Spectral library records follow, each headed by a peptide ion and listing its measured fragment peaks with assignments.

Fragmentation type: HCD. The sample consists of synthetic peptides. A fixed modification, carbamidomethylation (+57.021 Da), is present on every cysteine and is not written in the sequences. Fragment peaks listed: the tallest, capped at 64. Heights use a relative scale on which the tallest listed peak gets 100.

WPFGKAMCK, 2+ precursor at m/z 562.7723
120.0803 [3] <imm(F)>
126.0906 [2]
129.1022 [14] <y1-H2O>
130.0644 [3]
130.0858 [3] <y1-NH3>
132.0801 [2]
143.1171 [2]
147.1130 [8] <y1>
158.0594 [3]
159.0918 [17] <imm(W)>
170.0602 [5]
175.1179 [3]
211.1076 [2]
227.1172 [2]
239.1173 [3]
242.1862 [10]
244.1655 [2]
255.1123 [4] <y4++>
256.1434 [6] <a2>
270.1795 [3]
284.1397 [4] <b2>
307.1423 [5] <y2>
336.1551 [2]
339.0783 [2]
421.2072 [8] <y7++>
428.2162 [2]
431.2056 [3] <b3>
438.1828 [2] <y3>
460.7239 [2]
469.7329 [45] <y8++>
474.2041 [2]
475.7299 [2]
488.7230 [12]
497.6906 [4]
502.2777 [3]
509.2190 [7] <y4>
520.2780 [3]
530.3079 [10]
534.2771 [4]
535.2707 [2]
540.2598 [10]
540.7529 [4]
541.2858 [2]
545.2599 [3]
545.7737 [3]
553.2565 [3]
553.7655 [16] <parent-H2O++>
554.2589 [100] <parent-NH3++>
620.3005 [2]
670.3317 [2] <b6-NH3>
694.3387 [10] <y6>
706.3316 [2]
761.4138 [4]
801.3723 [3] <b7-NH3>
841.4054 [18] <y7>
853.4012 [2]
855.4246 [13]
880.4429 [3]
938.4611 [20] <y8>
950.4549 [4]
961.4050 [2] <b8-NH3>
976.4402 [3]
978.4251 [2] <b8>
996.4629 [3]
Confidence in the match: 0.99

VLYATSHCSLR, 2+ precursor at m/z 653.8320
110.0715 [7] <imm(H)>
136.0758 [74] <imm(Y)>
158.0920 [2] <y1-NH3>
173.0919 [3] <int AT>
175.1189 [21] <y1>
185.1648 [92] <a2>
207.1125 [19] <int YA-CO>
213.1597 [63] <b2>
225.0992 [4] <int SH>
235.1077 [18] <int YA>
249.1596 [17] <int LY-CO>
277.1544 [14] <int LY>
288.2012 [5] <y2>
298.0968 [4] <int HC>
318.1444 [5] <int YAT-H2O>
331.2013 [7]
336.1563 [5] <int YAT>
336.6663 [20] <y5++>
348.1903 [4] <int LYA>
371.1791 [2] <y6-H2O++>
375.2350 [12] <y3>
376.2236 [14] <b3>
380.1819 [13] <y6++>
385.1283 [4] <int SHC>
397.1826 [2] <int ATSH>
412.6949 [2]
421.7003 [8] <y7-H2O++>
430.7058 [21] <y7++>
435.6982 [3]
447.2601 [2] <b4>
457.2188 [8] <y8-H2O++>
466.2241 [27] <y8++>
486.1756 [2] <int TSHC>
518.2376 [5] <y4-NH3>
532.2524 [4]
535.2657 [31] <y4>
538.7488 [7] <y9-H2O++>
547.7562 [30] <y9++>
557.2148 [3]
560.2432 [4]
595.2912 [2] <y10-H2O++>
604.2970 [8] <y10++>
672.3239 [36] <y5>
720.2737 [4]
741.3483 [3] <y6-H2O>
742.3268 [4] <y6-NH3>
757.3254 [2]
759.3561 [54] <y6>
807.3115 [2]
816.3768 [4]
842.3938 [6] <y7-H2O>
843.3784 [5] <y7-NH3>
860.4038 [85] <y7>
913.4318 [9] <y8-H2O>
914.4211 [7] <b8-H2O>
920.3880 [3]
931.4418 [92] <y8>
1003.4929 [3]
1034.4727 [2]
1050.4811 [3]
1076.4905 [7] <y9-H2O>
1077.4823 [8] <y9-NH3>
1094.5040 [100] <y9>
1207.5845 [7] <y10>
Confidence in the match: 0.99